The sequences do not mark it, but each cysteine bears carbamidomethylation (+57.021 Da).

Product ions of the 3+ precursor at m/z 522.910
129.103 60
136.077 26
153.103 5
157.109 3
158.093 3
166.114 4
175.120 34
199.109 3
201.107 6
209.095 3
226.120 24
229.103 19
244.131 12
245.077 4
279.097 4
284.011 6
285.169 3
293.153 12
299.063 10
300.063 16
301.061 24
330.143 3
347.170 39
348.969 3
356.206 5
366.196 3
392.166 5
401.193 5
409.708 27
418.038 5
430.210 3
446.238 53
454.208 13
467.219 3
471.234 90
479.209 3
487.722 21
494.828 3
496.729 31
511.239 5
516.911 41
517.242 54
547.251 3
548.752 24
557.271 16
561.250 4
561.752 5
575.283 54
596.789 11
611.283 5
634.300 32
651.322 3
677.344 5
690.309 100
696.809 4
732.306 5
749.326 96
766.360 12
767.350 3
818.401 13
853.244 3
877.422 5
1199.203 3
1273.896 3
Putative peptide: RQADYDKDEVGDR, probability 0.90
Modifications: none
Formula: C63H99N21O26
Share of listed intensity explained: 75%
Bond coverage: 10 of 12
Source protein: Thrombospondin-2 (THBS2, P35442)
Species: Homo sapiens
Observed mass: 1565.708 Da
Assignments:
m/z 690.309: y6
m/z 749.326: b6
m/z 471.234: b4
m/z 517.242: precursor-NH3+++
m/z 575.283: y5
m/z 446.238: y4
m/z 516.911: precursor-H2O+++
m/z 347.170: y3
m/z 175.120: y1
m/z 634.300: b5
m/z 496.729: b8++
m/z 409.708: y7++
m/z 136.077: Y immonium
m/z 548.752: y9++
m/z 487.722: b8-H2O++
m/z 557.271: y5-H2O
m/z 818.401: y7
m/z 454.208: b4-NH3
m/z 244.131: int. DK
m/z 356.206: b3
m/z 877.422: b7
m/z 732.306: b6-NH3
m/z 401.193: y7-NH3++
m/z 696.809: b12++
m/z 279.097: int. DY
m/z 245.077: int. DE
m/z 561.250: b9++
m/z 467.219: y8++
m/z 157.109: y1-H2O
m/z 330.143: y3-NH3
m/z 430.210: b7-H2O++
m/z 158.093: y1-NH3
m/z 285.169: b2

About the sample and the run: The sample was taken from Homo sapiens. Precursors were fragmented using HCD.